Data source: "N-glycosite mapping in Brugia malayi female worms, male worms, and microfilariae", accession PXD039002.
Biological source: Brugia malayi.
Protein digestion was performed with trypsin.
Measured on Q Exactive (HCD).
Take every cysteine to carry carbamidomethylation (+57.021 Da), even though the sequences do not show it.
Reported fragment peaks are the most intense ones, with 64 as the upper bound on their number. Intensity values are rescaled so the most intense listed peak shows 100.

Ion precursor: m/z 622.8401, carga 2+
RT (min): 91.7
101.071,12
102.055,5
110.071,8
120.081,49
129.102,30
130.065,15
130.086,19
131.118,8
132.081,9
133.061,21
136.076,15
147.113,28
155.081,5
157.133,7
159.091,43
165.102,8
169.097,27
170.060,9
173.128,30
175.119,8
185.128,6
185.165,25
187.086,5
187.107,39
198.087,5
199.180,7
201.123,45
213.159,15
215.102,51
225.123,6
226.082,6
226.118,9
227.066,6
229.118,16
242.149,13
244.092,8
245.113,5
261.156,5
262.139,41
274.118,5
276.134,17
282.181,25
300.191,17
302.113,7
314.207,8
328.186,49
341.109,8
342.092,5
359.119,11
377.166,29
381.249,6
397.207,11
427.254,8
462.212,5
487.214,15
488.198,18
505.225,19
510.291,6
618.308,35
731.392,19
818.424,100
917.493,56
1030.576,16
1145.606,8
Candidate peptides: {"VDIVSLLQDDK": "99%"}
PTMs: none; Theoretical neutral mass: 1243.6660 Da; Precursor mass error: -0.3 ppm; Matched intensity: 67%; Bond coverage: 10 of 10; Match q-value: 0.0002; Source protein: BMA-SMK-1, isoform d (Bma-smk-1, A0A1P6BZP9); Position in protein: 405-415; Precursor neutral mass: 1243.666 Da; Order taken from the database: none
Assignments: 147.113 = y1; 262.139 = y2; 377.166 = y3; 505.225 = y4; 618.308 = y5; 731.392 = y6; 818.424 = y7; 917.493 = y8; 1030.576 = y9; 1145.606 = y10; 215.102 = b2; 328.186 = b3; 427.254 = b4; 129.102 = y1-H2O; 130.086 = y1-NH3; 245.113 = y2-NH3; 487.214 = y4-H2O; 488.198 = y4-NH3; 187.107 = a2; 300.191 = a3; 173.128 = int SL-CO; 185.165 = int IV-CO; 201.123 = int SL; 213.159 = int IV; 229.118 = int DI; 242.149 = int LQ; 244.092 = int QD; 314.207 = int SLL; 359.119 = int QDD; 101.071 = imm Q